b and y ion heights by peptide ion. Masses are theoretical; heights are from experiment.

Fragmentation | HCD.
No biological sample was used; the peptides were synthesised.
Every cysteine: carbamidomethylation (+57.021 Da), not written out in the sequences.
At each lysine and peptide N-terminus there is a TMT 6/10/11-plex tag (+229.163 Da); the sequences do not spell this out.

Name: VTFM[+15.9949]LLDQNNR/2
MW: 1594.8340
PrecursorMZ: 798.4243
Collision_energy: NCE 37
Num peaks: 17
175.119 23 y1
289.162 5 y2
329.239 54 b1
403.205 5 y3
430.286 34 b2
531.263 100 y4
577.355 23 b3
646.290 10 y5
724.390 10 b4
759.374 10 y6
837.474 7 b5
872.458 12 y7
950.558 3 b6
1065.585 5 b7
1166.562 1 y9
1267.610 2 y10
1421.730 1 b10

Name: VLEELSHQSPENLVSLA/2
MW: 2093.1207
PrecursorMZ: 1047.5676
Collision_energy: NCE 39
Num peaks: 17
203.139 4 y2
329.239 30 b1
442.323 17 b2
571.365 30 b3
583.324 86 b8^2+
626.840 100 b9^2+
675.367 10 b10^2+
700.408 60 b4
739.888 35 b11^2+
796.910 97 b12^2+
813.492 60 b5
853.452 55 b13^2+
900.524 94 b6
902.986 9 b14^2+
1037.583 28 b7
1165.641 36 b8
1252.673 30 b9

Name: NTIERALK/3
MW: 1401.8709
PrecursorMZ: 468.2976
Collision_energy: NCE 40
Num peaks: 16
245.184 1 y2^2+
344.213 23 b1
358.753 17 y4^2+
376.276 100 y1
422.248 22 b5^2+
423.274 2 y5^2+
445.261 65 b2
457.766 5 b6^2+
479.816 5 y6^2+
489.360 41 y2
514.309 16 b7^2+
530.340 16 y7^2+
558.345 35 b3
560.397 38 y3
687.387 24 b4
843.489 2 b5

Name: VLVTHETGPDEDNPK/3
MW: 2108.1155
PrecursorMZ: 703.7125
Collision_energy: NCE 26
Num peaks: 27
376.276 3 y1
390.252 3 b5^2+
454.774 10 b6^2+
473.328 10 y2
505.298 7 b7^2+
522.264 4 y7^2+
533.808 5 b8^2+
550.775 3 y8^2+
582.335 1 b9^2+
587.371 5 y3
601.299 3 y9^2+
639.848 6 b10^2+
642.439 3 b4
665.820 1 y10^2+
702.398 3 y4
704.370 100 b11^2+
734.349 1 y11^2+
761.883 6 b12^2+
779.498 3 b5
818.904 6 b13^2+
831.441 3 y5
908.540 2 b6
946.468 1 y6
1009.588 2 b7
1043.521 4 y7
1100.542 5 y8
1201.590 4 y9